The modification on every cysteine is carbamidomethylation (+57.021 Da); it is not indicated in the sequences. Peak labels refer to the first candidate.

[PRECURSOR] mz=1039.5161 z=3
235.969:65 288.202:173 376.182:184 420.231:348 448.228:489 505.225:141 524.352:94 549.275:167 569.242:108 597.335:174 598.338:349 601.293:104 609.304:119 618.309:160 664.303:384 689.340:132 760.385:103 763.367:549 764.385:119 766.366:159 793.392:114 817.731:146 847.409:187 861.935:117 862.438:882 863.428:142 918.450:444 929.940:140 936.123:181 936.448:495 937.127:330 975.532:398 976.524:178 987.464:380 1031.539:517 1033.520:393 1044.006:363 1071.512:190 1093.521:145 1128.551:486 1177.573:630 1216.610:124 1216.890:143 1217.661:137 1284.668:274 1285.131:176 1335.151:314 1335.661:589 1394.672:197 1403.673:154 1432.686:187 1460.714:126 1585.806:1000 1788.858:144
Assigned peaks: 376.18 -> y3 +NDK, 505.23 -> y4 +E, 618.31 -> y5 +L, 689.34 -> y6 +A, 760.39 -> y7 +A, 847.41 -> y8 +S, 918.45 -> y9 +A, 1031.54 -> y10 +I, 1585.81 -> y15, 861.94 -> y16^2 +H, 793.39 -> b7, 1394.67 -> b13, 766.37 -> b14^2 +H, 929.94 -> b17^2 +PTE, 609.30 -> b12-NH3^2, 1033.52 -> prec-H2O^3
Rank 1: (+42.01)-LQGHTDVVISAACHPTENLIASAALENDK 90%
PTMs: acetylation on the N-terminus | Chemical formula: C132H214N38O47S | Precursor mass error: +0.7 ppm | Share of listed intensity explained: 28% | Cleavages seen: 12 of 28 | From protein: WD repeat-containing protein 5B (WDR5B, Q86VZ2) | Position in protein: 293-321 | Protein's organism: Homo sapiens | Neutral mass: 3115.526 Da

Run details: Organism(s): Homo sapiens. The sample: strain: K562; treatment: none (nuclear proteome); extract: nuclear extract, FASP digest; method: label-free, SAX fractionation; fraction: SAX pH 5. Proteins were cut into peptides with trypsin. How were the ions fragmented? By HCD.